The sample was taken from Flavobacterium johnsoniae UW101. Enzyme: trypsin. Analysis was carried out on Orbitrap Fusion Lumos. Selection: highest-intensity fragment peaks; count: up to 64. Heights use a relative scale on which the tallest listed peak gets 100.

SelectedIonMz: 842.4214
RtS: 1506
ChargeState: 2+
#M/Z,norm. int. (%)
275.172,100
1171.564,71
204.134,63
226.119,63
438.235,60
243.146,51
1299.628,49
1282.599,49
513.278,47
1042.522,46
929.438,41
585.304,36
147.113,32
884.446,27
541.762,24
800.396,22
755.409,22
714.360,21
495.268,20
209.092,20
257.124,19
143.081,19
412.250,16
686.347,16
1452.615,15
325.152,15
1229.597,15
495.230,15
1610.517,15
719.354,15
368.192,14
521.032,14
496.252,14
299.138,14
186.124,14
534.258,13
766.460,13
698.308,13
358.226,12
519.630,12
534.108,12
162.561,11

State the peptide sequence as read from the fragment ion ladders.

The precursor sits at m/z 842.4214 with charge 2+, so the neutral mass is 1682.828 Da.

From a start of water plus a proton (19.018), the y ions read from the C-terminal end:
y1 147.113: +128.095 = K
y2 204.134: +57.021 = G
y3 275.172: +71.038 = A
y4 438.235: +163.063 = Y
y5 585.304: +147.069 = F
y6 686.347: +101.043 = T
y7 800.396: +114.049 = N
y8 929.438: +129.042 = E
y9 1042.522: +113.084 = L/I
y10 1171.564: +129.042 = E
y11 1299.628: +128.064 = Q
Subtracting the last y ion from MH+: 384.21 = unidentified residues

Here is the b series, read from the N-terminus and starting from a proton (1.007):
b2 143.081: +142.074 = possibly A + A
b3 257.124: +114.043 = N
b5 513.278: +256.154 = a gap that fits K + Q (order open)
b7 755.409: +242.131 = a gap that fits E + L/I, or K + N (order open)
b8 884.446: +129.037 = E

From b 257.124, y 1299.628 and the neutral mass: 128.09 = K

The steps fix <142.074>NKQELENTFYAGK, where a mass stands for residues that they leave open. Mass does not tell L from I, so L stands for either.

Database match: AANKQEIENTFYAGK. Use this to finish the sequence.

142.074 Da is AA, whose residues add up to 142.074.
Peptide mass: 1682.826 Da (calculated).

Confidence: 0.99
Peak identities:
- b2, 143.081
- y1, 147.113
- y2-H2O, 186.124
- y2, 204.134
- int NK, 243.146
- b3, 257.124
- y3, 275.172
- b4-NH3, 368.192
- y4, 438.235
- b5-H2O, 495.268
- b5-NH3, 496.252
- b5, 513.278
- b10-NH3++, 541.762
- y5, 585.304
- y6, 686.347
- y12++, 714.360
- b7, 755.409
- y7, 800.396
- b8, 884.446
- y8, 929.438
- y9, 1042.522
- y10, 1171.564
- y11-NH3, 1282.599
- y11, 1299.628